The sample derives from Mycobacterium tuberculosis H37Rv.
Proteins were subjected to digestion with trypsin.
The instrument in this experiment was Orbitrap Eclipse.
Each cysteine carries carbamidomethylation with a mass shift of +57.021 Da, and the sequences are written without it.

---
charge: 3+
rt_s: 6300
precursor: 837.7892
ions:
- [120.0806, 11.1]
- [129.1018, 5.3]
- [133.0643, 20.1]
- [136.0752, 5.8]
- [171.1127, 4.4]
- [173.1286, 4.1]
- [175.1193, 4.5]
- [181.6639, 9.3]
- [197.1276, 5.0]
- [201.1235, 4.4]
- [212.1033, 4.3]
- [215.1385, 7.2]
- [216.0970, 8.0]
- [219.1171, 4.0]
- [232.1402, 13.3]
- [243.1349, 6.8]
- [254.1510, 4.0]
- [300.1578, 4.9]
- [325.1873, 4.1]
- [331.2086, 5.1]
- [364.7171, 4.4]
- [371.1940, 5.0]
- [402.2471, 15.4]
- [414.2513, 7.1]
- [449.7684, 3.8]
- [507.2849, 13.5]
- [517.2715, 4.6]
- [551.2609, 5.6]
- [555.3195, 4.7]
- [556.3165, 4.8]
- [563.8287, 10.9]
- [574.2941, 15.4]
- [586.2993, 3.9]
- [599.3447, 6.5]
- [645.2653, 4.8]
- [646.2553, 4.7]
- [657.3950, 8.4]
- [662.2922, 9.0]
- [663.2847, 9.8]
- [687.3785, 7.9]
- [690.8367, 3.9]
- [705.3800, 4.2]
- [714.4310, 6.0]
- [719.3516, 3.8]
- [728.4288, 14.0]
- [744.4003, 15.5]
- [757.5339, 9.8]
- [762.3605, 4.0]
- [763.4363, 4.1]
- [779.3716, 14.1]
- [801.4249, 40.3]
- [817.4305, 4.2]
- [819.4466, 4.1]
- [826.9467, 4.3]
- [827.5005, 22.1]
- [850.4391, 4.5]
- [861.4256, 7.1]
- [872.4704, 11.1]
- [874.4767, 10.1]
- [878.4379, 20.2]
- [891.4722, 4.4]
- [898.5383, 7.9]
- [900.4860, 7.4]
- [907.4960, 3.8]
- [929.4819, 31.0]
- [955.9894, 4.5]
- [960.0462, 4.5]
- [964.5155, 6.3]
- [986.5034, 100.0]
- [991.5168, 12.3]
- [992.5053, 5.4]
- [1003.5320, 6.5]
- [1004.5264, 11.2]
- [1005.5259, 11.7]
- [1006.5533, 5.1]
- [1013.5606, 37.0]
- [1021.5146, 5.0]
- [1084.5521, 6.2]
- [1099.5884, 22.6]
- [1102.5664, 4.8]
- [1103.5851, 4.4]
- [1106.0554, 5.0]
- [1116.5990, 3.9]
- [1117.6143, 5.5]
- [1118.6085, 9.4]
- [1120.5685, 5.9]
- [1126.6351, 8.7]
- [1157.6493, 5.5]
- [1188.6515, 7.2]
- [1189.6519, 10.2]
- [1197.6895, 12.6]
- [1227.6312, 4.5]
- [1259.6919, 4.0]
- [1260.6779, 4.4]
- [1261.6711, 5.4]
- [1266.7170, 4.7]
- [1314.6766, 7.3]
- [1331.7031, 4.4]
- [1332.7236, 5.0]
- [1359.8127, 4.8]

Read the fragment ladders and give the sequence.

Precursor m/z 837.7892 at 3+ works out to 2510.346 Da neutral mass.

The y-ion series, read from the C-terminus, with a start of 19.018 (water plus a proton):
y1 175.1193: +156.1015 = R
y2 232.1402: +57.0209 = G
y3 331.2086: +99.0684 = V
y4 402.2471: +71.0385 = A
y5 517.2715: +115.0244 = D
y6 574.2941: +57.0226 = G
y7 687.3785: +113.0844 = L/I
y8 744.4003: +57.0218 = G
y9 801.4249: +57.0246 = G
y10 872.4704: +71.0455 = A
y11 929.4819: +57.0115 = G
y12 986.5034: +57.0215 = G
y13 1099.5884: +113.0850 = L/I
y14 1227.6312: +128.0428 = Q
y15 1314.6766: +87.0454 = S
Remaining mass between the last y ion and MH+: 1196.68 = a gap that this step does not resolve

b-ion series, N-terminus onward, starting at 1.007 (a proton):
b 657.3950: +656.3877 = a gap that this step does not resolve
b 728.4288: +71.0338 = A
b 827.5005: +99.0717 = V
b 898.5383: +71.0378 = A
b 1013.5606: +115.0223 = D
b 1126.6351: +113.0745 = L/I
b 1197.6895: +71.0544 = A

From these steps alone: [656.3877]AVADLASQLGGAGGLGDAVGR. L is written for L/I.

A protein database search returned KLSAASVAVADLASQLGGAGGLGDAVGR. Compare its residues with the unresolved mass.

- KLSAASV: calculated 656.386, observed 656.3877
Total: 2510.345 Da calculated, 2510.346 Da from the precursor.

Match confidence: 99%
What each peak is: y1 175.1193, y2 232.1402, y3 331.2086, y4 402.2471, y5 517.2715, y6 574.2941, y7 687.3785, y8 744.4003, y9 801.4249, y10 872.4704, y11 929.4819, y12 986.5034, y13 1099.5884, y14 1227.6312, y15 1314.6766, b7 657.3950, b8 728.4288, b8(2+) 364.7171, b9 827.5005, b9(2+) 414.2513, b10 898.5383, b10(2+) 449.7684, b11 1013.5606, b11(2+) 507.2849, b12 1126.6351, b12(2+) 563.8287, b13 1197.6895, b13(2+) 599.3447, b16(2+) 763.4363, b12-NH3(2+) 555.3195, b14-H2O 1266.7170, internal VA 171.1127, internal LS-CO 173.1286, internal LS 201.1235, internal SQ 216.0970, internal ADL 300.1578, internal ADLA 371.1940